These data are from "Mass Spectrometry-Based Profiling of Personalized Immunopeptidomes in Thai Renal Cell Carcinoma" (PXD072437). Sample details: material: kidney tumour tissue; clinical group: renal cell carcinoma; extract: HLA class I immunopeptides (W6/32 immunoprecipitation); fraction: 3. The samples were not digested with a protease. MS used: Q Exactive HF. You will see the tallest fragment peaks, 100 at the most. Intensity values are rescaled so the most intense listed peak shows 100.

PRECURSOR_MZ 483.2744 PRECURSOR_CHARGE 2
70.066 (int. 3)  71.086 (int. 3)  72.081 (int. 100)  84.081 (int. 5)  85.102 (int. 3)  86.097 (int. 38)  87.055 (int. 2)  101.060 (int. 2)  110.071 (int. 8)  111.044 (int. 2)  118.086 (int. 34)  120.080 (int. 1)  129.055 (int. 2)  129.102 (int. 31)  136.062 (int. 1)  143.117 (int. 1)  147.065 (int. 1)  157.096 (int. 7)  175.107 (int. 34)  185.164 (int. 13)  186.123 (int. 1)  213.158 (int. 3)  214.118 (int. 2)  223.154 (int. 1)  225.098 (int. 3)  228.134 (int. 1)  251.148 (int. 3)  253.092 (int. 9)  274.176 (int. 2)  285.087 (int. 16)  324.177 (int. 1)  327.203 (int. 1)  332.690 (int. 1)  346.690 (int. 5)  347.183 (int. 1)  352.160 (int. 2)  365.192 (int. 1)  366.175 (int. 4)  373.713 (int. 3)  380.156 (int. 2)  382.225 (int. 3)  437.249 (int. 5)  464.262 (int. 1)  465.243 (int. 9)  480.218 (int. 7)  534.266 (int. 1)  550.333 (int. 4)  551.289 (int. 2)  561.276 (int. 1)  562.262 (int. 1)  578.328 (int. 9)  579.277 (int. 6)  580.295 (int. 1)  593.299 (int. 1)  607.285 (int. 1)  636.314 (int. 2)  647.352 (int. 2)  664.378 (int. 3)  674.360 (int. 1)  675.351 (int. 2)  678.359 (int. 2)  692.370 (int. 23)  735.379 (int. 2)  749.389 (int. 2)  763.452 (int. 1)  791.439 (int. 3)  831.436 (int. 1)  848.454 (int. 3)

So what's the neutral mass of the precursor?
964.534 Da; that is (m/z − 1.00728) times 2.

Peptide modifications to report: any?
No.

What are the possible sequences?
LVDHLNVGV
Estimated confidence: confident

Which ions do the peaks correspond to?
118.09 y1
175.11 y2
274.18 y3
213.16 b2
465.24 b4
578.33 b5
692.37 b6
346.69 b6²⁺
791.44 b7
848.45 b8
157.10 y2-H2O
735.38 y7-H2O
674.36 b6-H2O
675.35 b6-NH3
831.44 b8-NH3
185.16 a2
437.25 a4
550.33 a5
664.38 a6
186.12 internal NV-CO
214.12 internal NV
223.15 internal HL-CO
225.10 internal DH-CO
228.13 internal LN
251.15 internal HL
253.09 internal DH
327.20 internal LNV
352.16 internal VDH
365.19 internal HLN
366.18 internal DHL
464.26 internal HLNV
480.22 internal DHLN
72.08 imm V
86.10 imm L/I
87.06 imm N
110.07 imm H

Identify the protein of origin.
Biogenesis of lysosome-related organelles complex 1 subunit 1 (BLOC1S1, P78537), residues 66 to 74.